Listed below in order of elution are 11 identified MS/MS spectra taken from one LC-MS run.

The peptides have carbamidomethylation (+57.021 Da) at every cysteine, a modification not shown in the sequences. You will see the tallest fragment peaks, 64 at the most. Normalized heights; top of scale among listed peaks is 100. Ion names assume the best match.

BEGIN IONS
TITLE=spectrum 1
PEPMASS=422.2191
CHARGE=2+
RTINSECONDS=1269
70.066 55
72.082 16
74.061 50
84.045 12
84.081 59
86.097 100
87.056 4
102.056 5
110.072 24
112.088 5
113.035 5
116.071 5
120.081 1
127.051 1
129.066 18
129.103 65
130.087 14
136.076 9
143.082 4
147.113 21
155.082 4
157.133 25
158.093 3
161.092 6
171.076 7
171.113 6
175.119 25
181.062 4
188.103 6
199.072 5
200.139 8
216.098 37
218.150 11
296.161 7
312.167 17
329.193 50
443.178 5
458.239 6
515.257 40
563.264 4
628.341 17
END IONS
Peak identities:
- Imm-L/I, 86.097
- Imm-P, 70.066
- y3+, 329.193
- a1+, 74.061
- y5+, 515.257
- b2+, 216.098
- y1+, 175.119
- y3-NH3+, 312.167
- y6+, 628.341
- Imm-E-H2O, 84.045
- a2+, 188.103
- y4+, 458.239
- int LG, 171.113
- Imm-E, 102.056
- b2-NH3+, 199.072
- Imm-R-NH3, 112.088
- Imm-N, 87.056
- int PG, 155.082
- y1-NH3+, 158.093
Call: TNLGEPGR
How sure: 99%
Precursor error: -1.2 ppm
Bond coverage: 5 of 7
Order not fixed by the main ion series: T1-N2, P6-G7

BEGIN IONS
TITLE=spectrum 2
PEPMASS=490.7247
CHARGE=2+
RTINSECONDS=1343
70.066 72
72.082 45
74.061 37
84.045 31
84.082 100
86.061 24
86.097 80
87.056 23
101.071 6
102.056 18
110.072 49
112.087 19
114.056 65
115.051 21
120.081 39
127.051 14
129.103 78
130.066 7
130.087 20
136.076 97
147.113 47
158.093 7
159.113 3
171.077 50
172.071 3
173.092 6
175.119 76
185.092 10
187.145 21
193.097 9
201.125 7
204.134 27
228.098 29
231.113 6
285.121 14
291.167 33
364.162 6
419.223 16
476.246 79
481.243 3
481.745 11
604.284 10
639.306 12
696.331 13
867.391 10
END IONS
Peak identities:
- Imm-K-NH3, 84.082
- Imm-Y, 136.076
- y6+, 476.246
- y1-H2O+, 129.103
- b1+, 114.056
- b2+, 171.077
- y1+, 147.113
- y3+, 291.167
- b3+, 228.098
- y2+, 204.134
- a1+, 86.061
- y1-NH3+, 130.087
- y5+, 419.223
- b4+, 285.121
- y8+, 696.331
- y7+, 639.306
- y11+, 867.391
- int GGG, 172.071
Call: (ac)-AGGGGYGGASGK
How sure: 99%
Precursor error: -1.1 ppm
Bond coverage: 10 of 11
Order not fixed by the main ion series: G8-A9

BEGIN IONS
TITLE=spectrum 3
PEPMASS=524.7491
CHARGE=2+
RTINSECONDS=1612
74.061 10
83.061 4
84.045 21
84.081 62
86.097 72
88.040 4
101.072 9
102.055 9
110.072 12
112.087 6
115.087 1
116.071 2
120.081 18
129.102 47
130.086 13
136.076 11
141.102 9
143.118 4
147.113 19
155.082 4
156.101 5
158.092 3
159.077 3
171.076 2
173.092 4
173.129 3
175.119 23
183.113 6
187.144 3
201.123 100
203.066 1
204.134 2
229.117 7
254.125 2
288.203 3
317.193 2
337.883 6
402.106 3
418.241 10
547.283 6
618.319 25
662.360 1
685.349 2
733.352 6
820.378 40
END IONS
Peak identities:
- a2+, 201.123
- Imm-L/I, 86.097
- y8+, 820.378
- y6+, 618.319
- y1+, 175.119
- Imm-E-H2O, 84.045
- Imm-T, 74.061
- y4+, 418.241
- Imm-E, 102.055
- b2+, 229.117
- Imm-R-NH3, 112.087
- y7+, 733.352
- y5+, 547.283
- int TA, 173.092
- int TA-H2O, 155.082
- a1+, 88.040
- y1-NH3+, 158.092
- y3+, 317.193
- int SD, 203.066
Call: DISDAETAAR
How sure: 99%
Precursor error: +0.4 ppm
Bond coverage: 7 of 9
Order not fixed by the main ion series: D1-I2

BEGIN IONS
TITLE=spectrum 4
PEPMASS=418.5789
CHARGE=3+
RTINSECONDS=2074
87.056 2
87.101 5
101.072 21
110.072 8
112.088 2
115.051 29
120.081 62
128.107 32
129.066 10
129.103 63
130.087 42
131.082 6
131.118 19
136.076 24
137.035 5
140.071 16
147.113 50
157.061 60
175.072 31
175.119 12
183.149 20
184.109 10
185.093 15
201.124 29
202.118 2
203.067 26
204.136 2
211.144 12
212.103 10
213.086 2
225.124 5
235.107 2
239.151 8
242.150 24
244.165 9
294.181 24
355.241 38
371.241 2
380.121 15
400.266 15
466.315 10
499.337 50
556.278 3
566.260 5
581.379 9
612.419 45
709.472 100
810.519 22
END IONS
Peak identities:
- y6+, 709.472
- y1-H2O+, 129.103
- y1+, 147.113
- y4+, 499.337
- y5+, 612.419
- y1-NH3+, 130.087
- y6++, 355.241
- a2+, 175.072
- b2+, 203.067
- int LQ, 242.150
- y7+, 810.519
- Imm-Q, 101.072
- int PL-CO, 183.149
- y3+, 400.266
- int PL, 211.144
- int PLVR, 466.315
- y2+, 244.165
- Imm-R-NH3, 112.088
Call: SDLQTPLVRPK
How sure: 99%
Precursor error: +0.7 ppm
Bond coverage: 8 of 10
From protein: Delta(24)-sterol reductase (DIM, Q39085)
Taxon: Arabidopsis thaliana
Order not fixed by the main ion series: S1-D2, L3-Q4

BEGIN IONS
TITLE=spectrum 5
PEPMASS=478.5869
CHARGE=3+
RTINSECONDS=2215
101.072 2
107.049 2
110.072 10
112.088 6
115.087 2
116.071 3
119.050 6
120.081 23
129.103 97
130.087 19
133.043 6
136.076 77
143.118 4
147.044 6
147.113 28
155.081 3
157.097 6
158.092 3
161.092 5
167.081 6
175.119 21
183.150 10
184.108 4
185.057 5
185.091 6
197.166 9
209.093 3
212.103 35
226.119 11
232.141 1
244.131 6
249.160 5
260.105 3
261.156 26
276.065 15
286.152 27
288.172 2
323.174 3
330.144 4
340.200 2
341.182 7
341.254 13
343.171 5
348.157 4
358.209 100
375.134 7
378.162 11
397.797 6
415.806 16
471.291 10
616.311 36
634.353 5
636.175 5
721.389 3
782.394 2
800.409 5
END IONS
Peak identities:
- y3+, 358.209
- y1-H2O+, 129.103
- Imm-Y, 136.076
- b5+, 616.311
- int PN, 212.103
- y1+, 147.113
- y2+, 261.156
- y1-NH3+, 130.087
- int CD, 276.065
- b3+, 341.254
- y4+, 471.291
- y3-NH3+, 341.182
- int VCD, 375.134
- y2-NH3+, 244.131
- int PS, 185.091
- int PS-CO, 157.097
- Imm-C(cam), 133.043
- int PS-H2O, 167.081
- y5+, 634.353
- b7+, 800.409
- int PN-CO, 184.108
- int PSY, 348.157
- int PSY-H2O, 330.144
- int VC, 260.105
- y6+, 721.389
- y3-H2O+, 340.200
- b7-H2O+, 782.394
Call: KIVCDPSYLPNK
How sure: 99%
Precursor error: +0.3 ppm
Bond coverage: 8 of 11
From protein: Guanosine nucleotide diphosphate dissociation inhibitor 2 (GDI2, O24653)
Taxon: Arabidopsis thaliana
Order not fixed by the main ion series: K1-V3, C4-D5

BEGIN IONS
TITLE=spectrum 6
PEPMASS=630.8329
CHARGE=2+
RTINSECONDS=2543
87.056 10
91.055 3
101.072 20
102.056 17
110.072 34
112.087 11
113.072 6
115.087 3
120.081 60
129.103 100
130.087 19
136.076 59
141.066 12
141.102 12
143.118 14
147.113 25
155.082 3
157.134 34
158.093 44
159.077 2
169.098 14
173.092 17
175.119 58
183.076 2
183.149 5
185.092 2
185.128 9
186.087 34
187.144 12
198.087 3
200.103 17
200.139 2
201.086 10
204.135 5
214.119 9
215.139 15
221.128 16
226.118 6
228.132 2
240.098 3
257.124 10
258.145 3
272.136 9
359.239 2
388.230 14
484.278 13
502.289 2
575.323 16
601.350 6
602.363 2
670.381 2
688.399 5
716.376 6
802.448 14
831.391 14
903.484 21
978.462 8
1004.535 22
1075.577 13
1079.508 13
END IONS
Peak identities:
- y1+, 175.119
- a2+, 158.093
- b2+, 186.087
- y9+, 1004.535
- y8+, 903.484
- Imm-E, 102.056
- y5+, 575.323
- y7+, 802.448
- y10+, 1075.577
- Imm-R-NH3, 112.087
- b3+, 257.124
- a1+, 87.056
- y6+, 688.399
- b3-NH3+, 240.098
- y3+, 359.239
- y6-H2O+, 670.381
Call: NAATTNLSEALR
How sure: 99%
Precursor error: +3.4 ppm
Bond coverage: 8 of 11
Order not fixed by the main ion series: N1-A2, S8-E9, A10-L11

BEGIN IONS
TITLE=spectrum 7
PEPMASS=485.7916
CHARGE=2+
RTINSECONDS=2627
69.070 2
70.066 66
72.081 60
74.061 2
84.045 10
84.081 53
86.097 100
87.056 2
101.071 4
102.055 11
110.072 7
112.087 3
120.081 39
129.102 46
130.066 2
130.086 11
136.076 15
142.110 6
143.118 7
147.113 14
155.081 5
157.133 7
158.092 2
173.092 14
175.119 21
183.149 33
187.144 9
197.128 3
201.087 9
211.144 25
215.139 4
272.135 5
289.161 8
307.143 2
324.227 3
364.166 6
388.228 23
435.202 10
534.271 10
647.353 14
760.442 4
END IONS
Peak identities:
- Imm-L/I, 86.097
- Imm-P, 70.066
- Imm-V, 72.081
- Imm-K-NH3, 84.081
- y1-H2O+, 129.102
- a2+, 183.149
- b2+, 211.144
- y6+, 647.353
- y1+, 147.113
- y1-NH3+, 130.086
- y4+, 435.202
- y5+, 534.271
- y3+, 364.166
- y7+, 760.442
- b3+, 324.227
- y2+, 307.143
Call: IPIIVAGCK
How sure: 99%
Precursor error: +0.5 ppm
Bond coverage: 7 of 8
Order not fixed by the main ion series: I1-P2

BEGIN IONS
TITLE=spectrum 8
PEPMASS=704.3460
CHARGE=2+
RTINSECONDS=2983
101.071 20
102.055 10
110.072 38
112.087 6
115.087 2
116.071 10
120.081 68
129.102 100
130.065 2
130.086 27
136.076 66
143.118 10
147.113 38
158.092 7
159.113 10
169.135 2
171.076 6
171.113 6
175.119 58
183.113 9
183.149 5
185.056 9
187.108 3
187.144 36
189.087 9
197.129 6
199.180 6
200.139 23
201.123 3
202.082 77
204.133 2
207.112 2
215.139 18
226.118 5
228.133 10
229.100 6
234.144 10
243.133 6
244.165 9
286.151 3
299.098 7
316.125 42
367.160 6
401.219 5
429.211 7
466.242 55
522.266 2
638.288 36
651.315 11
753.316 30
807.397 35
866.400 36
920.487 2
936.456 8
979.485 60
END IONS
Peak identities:
- b2+, 202.082
- Imm-Y, 136.076
- y9+, 979.485
- y1+, 175.119
- y4+, 466.242
- b3+, 316.125
- y6+, 638.288
- y8+, 866.400
- y7+, 753.316
- int NI-CO, 200.139
- int NI, 228.133
- b2-NH3+, 185.056
- y1-NH3+, 158.092
- b4+, 429.211
- b3-NH3+, 299.098
- Imm-R-NH3, 112.087
- y3-NH3+, 286.151
Call: SNNILIDGDYGAR
How sure: 99%
Precursor error: -1.1 ppm
Bond coverage: 8 of 12
Order not fixed by the main ion series: S1-N2, G8-D9, Y10-A12

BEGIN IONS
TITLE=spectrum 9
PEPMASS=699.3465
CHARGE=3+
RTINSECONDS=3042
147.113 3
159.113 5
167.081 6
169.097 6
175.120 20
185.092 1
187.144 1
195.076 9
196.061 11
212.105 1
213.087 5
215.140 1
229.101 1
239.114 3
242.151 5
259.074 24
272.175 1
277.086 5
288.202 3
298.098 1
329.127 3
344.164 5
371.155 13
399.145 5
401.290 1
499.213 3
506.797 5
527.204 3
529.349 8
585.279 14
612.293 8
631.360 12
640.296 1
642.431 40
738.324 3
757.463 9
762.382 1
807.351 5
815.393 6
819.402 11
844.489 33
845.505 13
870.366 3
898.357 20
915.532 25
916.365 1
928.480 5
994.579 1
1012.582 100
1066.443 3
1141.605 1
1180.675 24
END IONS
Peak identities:
- y9+, 1012.582
- y5+, 642.431
- y7+, 844.489
- y8+, 915.532
- y11+, 1180.675
- b2-H2O+, 259.074
- b7-H2O+, 898.357
- y1+, 175.120
- int PASD, 371.155
- y6+, 757.463
- y4+, 529.349
- int PA, 169.097
- b2+, 277.086
- int THC, 399.145
- int IQ, 242.151
- b2-CH4SO+, 213.087
- y9++, 506.797
- b6-H2O+, 738.324
- b9-H2O+, 1066.443
- int TH, 239.114
- y2+, 288.202
- int QTHC, 527.204
- int CPA, 329.127
- int HC, 298.098
- b7+, 916.365
- y9-H2O+, 994.579
- y3+, 401.290
Call: EM(ox)IQTHCPAPASDIQILR
How sure: 99%
Precursor error: -0.7 ppm
Bond coverage: 11 of 17
Order not fixed by the main ion series: E1-M2, I3-C7, P8-A9

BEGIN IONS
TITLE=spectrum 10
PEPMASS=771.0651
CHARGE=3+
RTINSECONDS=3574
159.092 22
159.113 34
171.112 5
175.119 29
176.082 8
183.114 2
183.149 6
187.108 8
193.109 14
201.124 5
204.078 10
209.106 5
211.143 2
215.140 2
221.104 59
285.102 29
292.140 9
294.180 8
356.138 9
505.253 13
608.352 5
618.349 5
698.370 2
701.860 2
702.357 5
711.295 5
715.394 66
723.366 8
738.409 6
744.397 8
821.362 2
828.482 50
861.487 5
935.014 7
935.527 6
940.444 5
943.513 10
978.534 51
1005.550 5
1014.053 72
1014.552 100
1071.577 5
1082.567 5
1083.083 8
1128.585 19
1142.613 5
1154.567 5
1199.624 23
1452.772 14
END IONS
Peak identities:
- y19++ isotope, 1014.552
- y19++, 1014.053
- y6+, 715.394
- b2-CH4SO+, 221.104
- y18++, 978.534
- y7+, 828.482
- b2+, 285.102
- y1+, 175.119
- y14+, 1452.772
- y4+, 505.253
- y8+, 943.513
- b3-CH4SO+, 292.140
- b3+, 356.138
- y17++, 935.014
- y5+, 618.349
- y16++, 861.487
- y19-NH3++, 1005.550
- int HA, 209.106
- y9+, 1071.577
- y10+, 1142.613
- int VA, 171.112
- y20++, 1082.567
- y6-NH3+, 698.370
Call: M(ox)HASFIRPGGVAQDLPLGLCR
How sure: 99%
Precursor error: +0.4 ppm
Bond coverage: 14 of 20
Order not fixed by the main ion series: I6-R7, P8-V11, G18-C20

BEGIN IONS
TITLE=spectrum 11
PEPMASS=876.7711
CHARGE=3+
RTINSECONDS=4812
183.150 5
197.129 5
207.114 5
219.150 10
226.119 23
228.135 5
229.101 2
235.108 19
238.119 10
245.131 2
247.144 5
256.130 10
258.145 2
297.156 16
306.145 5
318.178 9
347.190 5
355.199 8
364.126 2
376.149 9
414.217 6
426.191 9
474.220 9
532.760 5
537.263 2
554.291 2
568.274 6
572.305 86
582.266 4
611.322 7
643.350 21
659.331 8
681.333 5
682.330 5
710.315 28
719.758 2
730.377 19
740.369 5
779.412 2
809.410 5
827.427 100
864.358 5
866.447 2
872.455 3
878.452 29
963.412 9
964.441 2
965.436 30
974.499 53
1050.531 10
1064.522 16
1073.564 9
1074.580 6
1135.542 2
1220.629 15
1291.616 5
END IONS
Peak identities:
- y8+, 827.427
- y5+, 572.305
- y9+, 974.499
- b9+, 965.436
- b6+, 710.315
- int QP, 226.119
- y6+, 643.350
- b2+, 235.108
- y7+, 730.377
- int APQ, 297.156
- y11+, 1220.629
- int PSA-H2O, 238.119
- int PSA, 256.130
- int VF-CO, 219.150
- y10+, 1073.564
- int PSAV, 355.199
- y8++, 414.217
- a2+, 207.114
- y8-H2O+, 809.410
- int VF, 247.144
- y3+, 347.190
- b3+, 306.145
- y5-H2O+, 554.291
- y2-H2O+, 258.145
- b11+, 1135.542
- int FP, 245.131
Call: YAAEFQPSAVASSVFVFPSAPQAEK
How sure: 99%
Precursor error: +0.3 ppm
Bond coverage: 13 of 24
Order not fixed by the main ion series: Y1-A2, E4-Q6, P7-A9, V10-A11, S12-V14, P21-Q22, A23-K25

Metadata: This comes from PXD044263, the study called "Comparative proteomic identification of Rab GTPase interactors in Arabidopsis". Species: Arabidopsis thaliana. Proteolytic enzyme: trypsin. The instrument was Q Exactive.